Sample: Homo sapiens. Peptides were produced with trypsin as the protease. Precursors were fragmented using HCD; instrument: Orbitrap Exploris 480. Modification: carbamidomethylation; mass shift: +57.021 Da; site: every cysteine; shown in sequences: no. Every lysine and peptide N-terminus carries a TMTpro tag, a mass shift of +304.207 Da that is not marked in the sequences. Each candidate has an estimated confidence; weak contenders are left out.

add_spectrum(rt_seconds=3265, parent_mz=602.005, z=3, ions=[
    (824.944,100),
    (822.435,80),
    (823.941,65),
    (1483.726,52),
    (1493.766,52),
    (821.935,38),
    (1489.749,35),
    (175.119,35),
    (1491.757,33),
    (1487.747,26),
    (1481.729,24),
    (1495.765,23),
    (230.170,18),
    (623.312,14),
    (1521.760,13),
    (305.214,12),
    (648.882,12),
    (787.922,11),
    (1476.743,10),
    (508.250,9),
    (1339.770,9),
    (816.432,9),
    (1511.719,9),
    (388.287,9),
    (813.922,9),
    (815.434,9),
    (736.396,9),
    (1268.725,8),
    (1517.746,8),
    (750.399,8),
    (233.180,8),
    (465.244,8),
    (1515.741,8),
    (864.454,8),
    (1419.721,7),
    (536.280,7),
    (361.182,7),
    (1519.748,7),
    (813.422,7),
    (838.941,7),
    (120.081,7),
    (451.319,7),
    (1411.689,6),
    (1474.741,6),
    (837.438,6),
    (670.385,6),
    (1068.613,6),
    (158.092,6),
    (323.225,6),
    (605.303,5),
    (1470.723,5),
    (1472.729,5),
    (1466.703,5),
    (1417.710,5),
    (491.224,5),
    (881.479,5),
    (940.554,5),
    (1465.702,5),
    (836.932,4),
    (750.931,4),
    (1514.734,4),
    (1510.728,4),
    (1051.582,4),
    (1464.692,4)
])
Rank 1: CASLQKFGER
Est. probability: 65%
Competing matches: CASIQKFGER - 30%
The I/L forms fit the peaks equally well.
Precursor neutral mass: 1802.993 Da
Fragment ions (top candidate): [(175.119, "y1"), (361.182, "y3"), (508.250, "y4"), (940.554, "y5"), (1068.613, "y6"), (1268.725, "y8"), (1339.770, "y9"), (670.385, "y9 2+"), (465.244, "b1"), (536.280, "b2"), (623.312, "b3"), (736.396, "b4"), (864.454, "b5"), (648.882, "b6 2+"), (750.931, "b8 2+"), (158.092, "y1-NH3"), (491.224, "y4-NH3"), (1051.582, "y6-NH3"), (605.303, "b3-H2O"), (120.081, "immonium F"), (305.214, "whole tag")]